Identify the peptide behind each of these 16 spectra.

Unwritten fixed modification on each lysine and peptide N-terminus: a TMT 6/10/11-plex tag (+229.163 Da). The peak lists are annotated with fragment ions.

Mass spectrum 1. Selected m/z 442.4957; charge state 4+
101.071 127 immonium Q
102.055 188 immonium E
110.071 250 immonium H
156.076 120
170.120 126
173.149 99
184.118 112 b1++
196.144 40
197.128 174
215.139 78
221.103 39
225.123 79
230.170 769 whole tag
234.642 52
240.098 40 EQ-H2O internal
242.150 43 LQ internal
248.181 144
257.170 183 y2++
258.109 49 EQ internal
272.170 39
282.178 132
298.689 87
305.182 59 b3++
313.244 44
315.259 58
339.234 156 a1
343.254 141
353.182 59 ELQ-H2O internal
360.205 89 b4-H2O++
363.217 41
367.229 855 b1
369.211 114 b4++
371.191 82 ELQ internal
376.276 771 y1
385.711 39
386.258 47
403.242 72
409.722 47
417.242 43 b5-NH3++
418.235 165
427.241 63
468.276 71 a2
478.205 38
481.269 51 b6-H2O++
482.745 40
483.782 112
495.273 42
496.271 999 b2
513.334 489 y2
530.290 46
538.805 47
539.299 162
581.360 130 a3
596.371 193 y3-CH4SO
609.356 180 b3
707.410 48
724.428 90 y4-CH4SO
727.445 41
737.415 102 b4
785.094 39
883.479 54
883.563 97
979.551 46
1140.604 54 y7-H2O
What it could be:
- HELQLEQM[Oxidation]HK	almost certain, 99%
Mods: oxidation on M8; Chemical formula: C71[13C]8H129N19[15N]2O22S; Matched intensity: 70%; Cleavages seen: 6 of 9; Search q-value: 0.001

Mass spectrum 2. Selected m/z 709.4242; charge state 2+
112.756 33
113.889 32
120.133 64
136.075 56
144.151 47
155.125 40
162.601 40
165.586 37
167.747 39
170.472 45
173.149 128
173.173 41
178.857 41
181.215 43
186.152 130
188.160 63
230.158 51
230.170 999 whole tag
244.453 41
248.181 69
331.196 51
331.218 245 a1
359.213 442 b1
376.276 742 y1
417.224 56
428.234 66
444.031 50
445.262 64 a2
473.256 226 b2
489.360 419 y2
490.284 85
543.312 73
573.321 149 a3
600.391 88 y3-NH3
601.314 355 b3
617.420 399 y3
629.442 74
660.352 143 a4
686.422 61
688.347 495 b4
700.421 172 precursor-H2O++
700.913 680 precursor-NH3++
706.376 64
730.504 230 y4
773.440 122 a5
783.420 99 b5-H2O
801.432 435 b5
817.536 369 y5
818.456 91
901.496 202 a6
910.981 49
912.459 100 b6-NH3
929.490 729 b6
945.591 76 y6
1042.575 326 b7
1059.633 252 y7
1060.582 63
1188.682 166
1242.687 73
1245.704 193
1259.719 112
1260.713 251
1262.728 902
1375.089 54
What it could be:
- ENQSLQIK	almost certain, 99%
Mods: only the fixed ones; Chemical formula: C56[13C]8H110N14[15N]2O19; Matched intensity: 71%; Cleavages seen: 7 of 7; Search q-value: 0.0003

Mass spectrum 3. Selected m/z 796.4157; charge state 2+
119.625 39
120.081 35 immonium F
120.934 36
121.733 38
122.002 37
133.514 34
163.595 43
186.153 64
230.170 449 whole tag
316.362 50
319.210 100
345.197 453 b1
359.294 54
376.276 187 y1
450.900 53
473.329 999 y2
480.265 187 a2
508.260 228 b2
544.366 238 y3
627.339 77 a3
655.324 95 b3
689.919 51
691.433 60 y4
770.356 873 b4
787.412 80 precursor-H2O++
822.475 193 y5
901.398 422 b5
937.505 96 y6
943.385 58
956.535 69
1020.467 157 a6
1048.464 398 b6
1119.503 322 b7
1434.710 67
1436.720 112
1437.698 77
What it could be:
- DYFDMFAPK	almost certain, 99%
Mods: only the fixed ones; Chemical formula: C70[13C]8H112N12[15N]2O19S; Matched intensity: 85%; Cleavages seen: 8 of 8; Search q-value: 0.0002

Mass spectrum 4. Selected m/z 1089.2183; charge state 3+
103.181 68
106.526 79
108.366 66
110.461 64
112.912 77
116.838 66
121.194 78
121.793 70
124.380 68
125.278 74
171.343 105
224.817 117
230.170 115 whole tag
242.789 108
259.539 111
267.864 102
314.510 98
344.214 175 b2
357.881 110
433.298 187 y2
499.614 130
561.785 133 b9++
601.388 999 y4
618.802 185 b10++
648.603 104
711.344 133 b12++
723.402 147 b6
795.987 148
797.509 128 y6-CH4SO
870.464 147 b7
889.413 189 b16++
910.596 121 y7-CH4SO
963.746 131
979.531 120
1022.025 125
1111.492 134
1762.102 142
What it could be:
- GGPPGQFHDNANGGQNGTVQEIM[Oxidation]IPAGK	highly likely, 90%
Mods: oxidation on M23; Chemical formula: C134[13C]8H223N39[15N]2O45S; Matched intensity: 52%; Cleavages seen: 9 of 27; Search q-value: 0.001

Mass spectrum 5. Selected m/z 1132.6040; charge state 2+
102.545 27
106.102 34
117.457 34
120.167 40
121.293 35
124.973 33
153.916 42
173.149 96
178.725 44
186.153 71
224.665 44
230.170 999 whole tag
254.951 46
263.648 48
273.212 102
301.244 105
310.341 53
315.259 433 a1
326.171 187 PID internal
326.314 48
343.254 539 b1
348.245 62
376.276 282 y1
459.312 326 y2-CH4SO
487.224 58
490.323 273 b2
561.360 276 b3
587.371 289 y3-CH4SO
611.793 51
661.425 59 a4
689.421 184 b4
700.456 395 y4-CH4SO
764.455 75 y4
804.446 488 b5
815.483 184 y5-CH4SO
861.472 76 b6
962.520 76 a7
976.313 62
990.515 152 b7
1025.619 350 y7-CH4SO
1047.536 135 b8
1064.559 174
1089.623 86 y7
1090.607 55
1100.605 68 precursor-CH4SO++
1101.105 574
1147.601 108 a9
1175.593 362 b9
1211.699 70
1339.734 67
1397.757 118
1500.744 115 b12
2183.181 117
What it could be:
- IFAQDGEGQPIDIQM[Oxidation]K	almost certain, 99%
Mods: oxidation on M15; Chemical formula: C94[13C]8H164N22[15N]2O31S; Matched intensity: 74%; Cleavages seen: 11 of 15; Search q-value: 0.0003

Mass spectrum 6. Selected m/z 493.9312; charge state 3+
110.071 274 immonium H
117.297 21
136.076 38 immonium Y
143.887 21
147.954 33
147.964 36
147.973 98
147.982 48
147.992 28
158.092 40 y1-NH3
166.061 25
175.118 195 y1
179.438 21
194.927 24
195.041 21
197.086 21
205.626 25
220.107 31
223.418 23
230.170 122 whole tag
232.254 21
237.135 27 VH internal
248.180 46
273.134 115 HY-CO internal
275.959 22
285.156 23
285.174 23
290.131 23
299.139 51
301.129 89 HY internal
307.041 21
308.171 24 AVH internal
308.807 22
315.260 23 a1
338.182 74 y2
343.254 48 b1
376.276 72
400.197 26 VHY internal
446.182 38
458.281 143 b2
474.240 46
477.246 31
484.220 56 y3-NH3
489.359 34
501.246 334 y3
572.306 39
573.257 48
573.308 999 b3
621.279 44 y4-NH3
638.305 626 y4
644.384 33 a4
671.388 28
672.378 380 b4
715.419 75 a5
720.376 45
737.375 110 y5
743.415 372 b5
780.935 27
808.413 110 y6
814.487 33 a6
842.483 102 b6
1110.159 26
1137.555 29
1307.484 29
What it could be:
- LDDVAVHYYR	almost certain, 99%
Mods: only the fixed ones; Chemical formula: C65[13C]4H103N16[15N]O19; Matched intensity: 79%; Cleavages seen: 9 of 9; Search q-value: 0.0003

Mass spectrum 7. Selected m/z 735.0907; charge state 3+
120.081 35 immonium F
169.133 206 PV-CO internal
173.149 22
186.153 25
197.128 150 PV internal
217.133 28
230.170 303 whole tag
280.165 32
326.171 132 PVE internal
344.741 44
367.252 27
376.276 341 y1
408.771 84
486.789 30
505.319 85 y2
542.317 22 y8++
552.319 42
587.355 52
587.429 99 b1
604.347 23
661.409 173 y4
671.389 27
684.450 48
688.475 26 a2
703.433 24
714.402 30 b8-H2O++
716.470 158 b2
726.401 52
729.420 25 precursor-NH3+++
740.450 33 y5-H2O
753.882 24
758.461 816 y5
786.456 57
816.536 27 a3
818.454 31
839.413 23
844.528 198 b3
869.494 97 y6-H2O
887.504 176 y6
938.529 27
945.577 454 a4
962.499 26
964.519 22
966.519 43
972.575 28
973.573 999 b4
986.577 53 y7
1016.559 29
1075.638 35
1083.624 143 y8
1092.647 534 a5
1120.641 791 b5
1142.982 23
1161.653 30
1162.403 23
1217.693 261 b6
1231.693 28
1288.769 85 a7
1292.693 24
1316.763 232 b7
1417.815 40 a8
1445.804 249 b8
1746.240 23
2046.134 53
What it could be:
- KEQEFPVEPVGEK	almost certain, 99%
Mods: only the fixed ones; Chemical formula: C92[13C]12H166N19[15N]3O29; Matched intensity: 86%; Cleavages seen: 11 of 12; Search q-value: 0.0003

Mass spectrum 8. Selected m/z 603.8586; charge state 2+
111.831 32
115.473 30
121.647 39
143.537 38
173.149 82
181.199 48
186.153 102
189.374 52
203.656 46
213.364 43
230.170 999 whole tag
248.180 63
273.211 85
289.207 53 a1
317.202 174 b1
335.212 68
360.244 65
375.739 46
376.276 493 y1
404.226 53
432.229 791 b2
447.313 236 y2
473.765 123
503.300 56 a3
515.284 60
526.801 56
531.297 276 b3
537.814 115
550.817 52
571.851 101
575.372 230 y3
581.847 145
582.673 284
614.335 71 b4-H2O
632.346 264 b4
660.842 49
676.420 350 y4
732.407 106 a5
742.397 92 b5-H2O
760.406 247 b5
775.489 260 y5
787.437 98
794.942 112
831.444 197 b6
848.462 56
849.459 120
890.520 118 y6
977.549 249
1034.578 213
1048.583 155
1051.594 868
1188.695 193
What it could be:
- SDVTQAK	almost certain, 99%
Mods: only the fixed ones; Chemical formula: C46[13C]8H93N11[15N]2O17; Matched intensity: 56%; Cleavages seen: 6 of 6; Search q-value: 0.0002

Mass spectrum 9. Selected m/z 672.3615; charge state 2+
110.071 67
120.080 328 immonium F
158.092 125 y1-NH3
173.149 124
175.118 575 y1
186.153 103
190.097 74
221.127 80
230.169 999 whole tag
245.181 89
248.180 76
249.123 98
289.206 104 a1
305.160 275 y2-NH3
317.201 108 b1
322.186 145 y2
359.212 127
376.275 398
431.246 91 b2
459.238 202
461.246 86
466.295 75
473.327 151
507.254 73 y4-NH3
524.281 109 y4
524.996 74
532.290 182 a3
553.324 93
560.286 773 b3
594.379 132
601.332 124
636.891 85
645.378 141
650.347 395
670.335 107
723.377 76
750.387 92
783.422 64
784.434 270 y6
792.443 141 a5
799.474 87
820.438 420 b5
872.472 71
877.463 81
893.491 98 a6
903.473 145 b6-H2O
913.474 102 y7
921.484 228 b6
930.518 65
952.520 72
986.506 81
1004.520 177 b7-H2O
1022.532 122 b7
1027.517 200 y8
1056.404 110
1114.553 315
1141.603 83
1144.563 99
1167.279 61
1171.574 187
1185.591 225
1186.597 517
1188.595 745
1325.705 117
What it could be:
- SNELFTTFR	almost certain, 99%
Mods: only the fixed ones; Chemical formula: C58[13C]4H95N14[15N]O18; Matched intensity: 49%; Cleavages seen: 7 of 8; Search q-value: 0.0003

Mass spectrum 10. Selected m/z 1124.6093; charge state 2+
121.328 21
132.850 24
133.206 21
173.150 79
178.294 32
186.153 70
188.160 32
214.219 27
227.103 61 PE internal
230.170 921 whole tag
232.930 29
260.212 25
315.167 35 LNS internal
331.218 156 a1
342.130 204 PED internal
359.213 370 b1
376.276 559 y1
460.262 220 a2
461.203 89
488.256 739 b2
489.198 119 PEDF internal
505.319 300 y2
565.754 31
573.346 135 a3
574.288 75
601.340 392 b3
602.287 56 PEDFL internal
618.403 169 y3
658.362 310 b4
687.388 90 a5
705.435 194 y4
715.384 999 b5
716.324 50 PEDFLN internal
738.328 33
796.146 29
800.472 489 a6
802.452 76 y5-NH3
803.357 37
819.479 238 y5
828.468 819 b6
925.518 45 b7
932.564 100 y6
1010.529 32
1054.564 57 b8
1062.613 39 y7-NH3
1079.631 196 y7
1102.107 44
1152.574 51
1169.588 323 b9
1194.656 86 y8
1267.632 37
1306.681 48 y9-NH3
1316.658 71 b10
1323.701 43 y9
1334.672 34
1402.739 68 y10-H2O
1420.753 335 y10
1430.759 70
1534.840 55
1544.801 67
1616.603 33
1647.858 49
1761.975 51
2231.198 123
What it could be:
- EELGGLPEDFLNSLEK	almost certain, 99%
Mods: only the fixed ones; Chemical formula: C95[13C]8H164N20[15N]2O33; Matched intensity: 88%; Cleavages seen: 15 of 15; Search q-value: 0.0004

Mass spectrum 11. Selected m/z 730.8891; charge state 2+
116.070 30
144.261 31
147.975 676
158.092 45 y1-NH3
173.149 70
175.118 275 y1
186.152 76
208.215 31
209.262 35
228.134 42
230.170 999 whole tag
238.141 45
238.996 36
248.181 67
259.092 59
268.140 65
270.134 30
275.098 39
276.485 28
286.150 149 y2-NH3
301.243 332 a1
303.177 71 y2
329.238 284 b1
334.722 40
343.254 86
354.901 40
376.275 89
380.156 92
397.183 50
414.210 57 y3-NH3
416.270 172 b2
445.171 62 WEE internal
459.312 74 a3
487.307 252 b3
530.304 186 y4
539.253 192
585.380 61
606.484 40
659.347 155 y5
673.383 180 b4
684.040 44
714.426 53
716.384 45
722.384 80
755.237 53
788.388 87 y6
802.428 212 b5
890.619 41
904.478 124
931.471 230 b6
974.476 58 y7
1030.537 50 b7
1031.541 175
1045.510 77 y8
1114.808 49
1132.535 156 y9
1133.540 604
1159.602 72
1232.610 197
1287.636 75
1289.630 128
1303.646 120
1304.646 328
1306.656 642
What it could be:
- VSAWEEVQQR	almost certain, 99%
Mods: only the fixed ones; Chemical formula: C61[13C]4H102N17[15N]O20; Matched intensity: 46%; Cleavages seen: 9 of 9; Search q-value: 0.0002

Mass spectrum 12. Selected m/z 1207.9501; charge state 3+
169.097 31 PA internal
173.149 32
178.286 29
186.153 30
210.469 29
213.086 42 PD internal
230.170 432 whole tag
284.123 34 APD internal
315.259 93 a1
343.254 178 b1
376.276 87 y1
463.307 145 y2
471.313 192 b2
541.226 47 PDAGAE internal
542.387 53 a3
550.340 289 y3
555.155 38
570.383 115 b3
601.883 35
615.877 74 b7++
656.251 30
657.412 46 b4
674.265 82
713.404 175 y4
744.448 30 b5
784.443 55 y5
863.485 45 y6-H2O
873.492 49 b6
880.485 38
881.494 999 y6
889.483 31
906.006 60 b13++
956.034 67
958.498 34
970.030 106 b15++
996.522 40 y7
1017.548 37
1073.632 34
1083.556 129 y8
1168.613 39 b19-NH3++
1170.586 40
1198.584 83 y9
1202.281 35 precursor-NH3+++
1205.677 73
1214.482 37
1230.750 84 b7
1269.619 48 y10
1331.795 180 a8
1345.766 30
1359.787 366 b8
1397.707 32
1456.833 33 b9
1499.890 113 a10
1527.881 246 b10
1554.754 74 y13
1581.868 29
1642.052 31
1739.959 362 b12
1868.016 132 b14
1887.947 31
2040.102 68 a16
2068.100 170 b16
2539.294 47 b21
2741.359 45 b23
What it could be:
- IQVSSEKEPAPDAGAEPTSADSDPAYSSK	almost certain, 99%
Mods: only the fixed ones; Chemical formula: C147[13C]12H252N35[15N]3O57; Matched intensity: 87%; Cleavages seen: 25 of 28; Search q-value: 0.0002

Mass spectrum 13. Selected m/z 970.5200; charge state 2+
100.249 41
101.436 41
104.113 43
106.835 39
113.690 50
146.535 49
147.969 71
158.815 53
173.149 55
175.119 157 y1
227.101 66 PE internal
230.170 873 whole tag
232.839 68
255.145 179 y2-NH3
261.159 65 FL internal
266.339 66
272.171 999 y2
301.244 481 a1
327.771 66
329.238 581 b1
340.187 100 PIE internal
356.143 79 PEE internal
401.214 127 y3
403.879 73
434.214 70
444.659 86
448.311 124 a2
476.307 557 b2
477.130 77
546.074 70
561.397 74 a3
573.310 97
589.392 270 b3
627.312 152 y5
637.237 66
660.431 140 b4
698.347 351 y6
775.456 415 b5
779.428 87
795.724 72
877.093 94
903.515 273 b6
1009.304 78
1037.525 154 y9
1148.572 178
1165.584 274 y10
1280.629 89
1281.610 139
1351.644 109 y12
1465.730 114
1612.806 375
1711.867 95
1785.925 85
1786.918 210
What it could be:
- VFLADQPIEAPEEPR	almost certain, 99%
Mods: only the fixed ones; Chemical formula: C85[13C]4H139N20[15N]O27; Matched intensity: 70%; Cleavages seen: 11 of 14; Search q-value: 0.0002

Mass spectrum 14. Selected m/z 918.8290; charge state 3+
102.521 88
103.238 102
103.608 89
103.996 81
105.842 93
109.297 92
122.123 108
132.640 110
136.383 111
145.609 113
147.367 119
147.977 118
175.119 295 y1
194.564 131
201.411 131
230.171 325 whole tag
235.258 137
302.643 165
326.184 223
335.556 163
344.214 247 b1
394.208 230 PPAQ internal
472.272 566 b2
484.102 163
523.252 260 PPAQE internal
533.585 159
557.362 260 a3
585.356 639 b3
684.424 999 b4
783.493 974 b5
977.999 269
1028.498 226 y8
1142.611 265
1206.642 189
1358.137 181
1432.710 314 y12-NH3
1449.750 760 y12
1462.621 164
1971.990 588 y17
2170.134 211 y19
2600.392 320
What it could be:
- NQIVVPPAQEPPARPLEEEQQR	highly likely, 90%
Mods: only the fixed ones; Chemical formula: C117[13C]4H197N34[15N]O38; Matched intensity: 64%; Cleavages seen: 8 of 21; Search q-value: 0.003

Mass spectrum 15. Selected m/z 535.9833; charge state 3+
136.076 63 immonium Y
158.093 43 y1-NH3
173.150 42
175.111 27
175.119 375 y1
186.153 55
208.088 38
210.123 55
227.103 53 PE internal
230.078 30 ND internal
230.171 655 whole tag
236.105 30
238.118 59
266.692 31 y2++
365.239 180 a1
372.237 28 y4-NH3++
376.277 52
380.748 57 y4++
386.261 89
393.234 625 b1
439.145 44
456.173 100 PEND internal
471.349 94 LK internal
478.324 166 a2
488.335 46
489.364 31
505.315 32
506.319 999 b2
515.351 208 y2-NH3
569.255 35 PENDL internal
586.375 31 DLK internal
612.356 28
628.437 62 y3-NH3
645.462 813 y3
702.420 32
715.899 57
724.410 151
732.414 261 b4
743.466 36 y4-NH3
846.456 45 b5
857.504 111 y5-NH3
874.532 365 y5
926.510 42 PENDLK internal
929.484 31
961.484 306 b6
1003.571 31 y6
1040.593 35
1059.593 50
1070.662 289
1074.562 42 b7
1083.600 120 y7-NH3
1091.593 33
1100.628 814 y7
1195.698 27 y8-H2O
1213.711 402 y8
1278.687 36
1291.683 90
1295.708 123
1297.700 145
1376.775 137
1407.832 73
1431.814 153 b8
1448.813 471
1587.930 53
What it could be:
- YLPENDLKR	almost certain, 99%
Mods: only the fixed ones; Chemical formula: C67[13C]8H122N16[15N]2O20; Matched intensity: 75%; Cleavages seen: 8 of 8; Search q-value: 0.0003

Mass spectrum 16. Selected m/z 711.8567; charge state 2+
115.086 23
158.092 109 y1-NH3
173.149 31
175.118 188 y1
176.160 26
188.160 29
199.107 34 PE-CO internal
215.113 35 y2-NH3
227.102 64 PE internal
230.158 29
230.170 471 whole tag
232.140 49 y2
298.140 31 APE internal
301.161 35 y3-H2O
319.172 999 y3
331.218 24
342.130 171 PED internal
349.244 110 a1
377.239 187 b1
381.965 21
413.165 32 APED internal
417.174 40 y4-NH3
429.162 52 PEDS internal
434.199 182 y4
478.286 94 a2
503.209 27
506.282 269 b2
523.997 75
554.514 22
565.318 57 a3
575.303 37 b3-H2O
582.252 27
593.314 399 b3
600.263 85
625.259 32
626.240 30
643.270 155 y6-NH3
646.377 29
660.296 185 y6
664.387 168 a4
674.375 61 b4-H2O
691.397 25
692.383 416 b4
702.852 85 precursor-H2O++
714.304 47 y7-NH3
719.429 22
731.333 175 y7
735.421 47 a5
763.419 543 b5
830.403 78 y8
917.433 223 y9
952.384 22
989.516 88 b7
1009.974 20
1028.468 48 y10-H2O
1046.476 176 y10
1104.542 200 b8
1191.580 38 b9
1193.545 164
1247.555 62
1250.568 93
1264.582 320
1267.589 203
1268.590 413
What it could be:
- FESVAPEDSGR	almost certain, 99%
Mods: only the fixed ones; Chemical formula: C58[13C]4H96N15[15N]O22; Matched intensity: 77%; Cleavages seen: 9 of 10; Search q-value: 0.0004

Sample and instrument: Organism: Canis lupus familiaris. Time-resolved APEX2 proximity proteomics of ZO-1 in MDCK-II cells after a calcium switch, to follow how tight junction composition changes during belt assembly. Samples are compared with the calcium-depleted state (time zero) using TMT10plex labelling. For digestion, trypsin was used. Acquisition instrument: Orbitrap Fusion Lumos.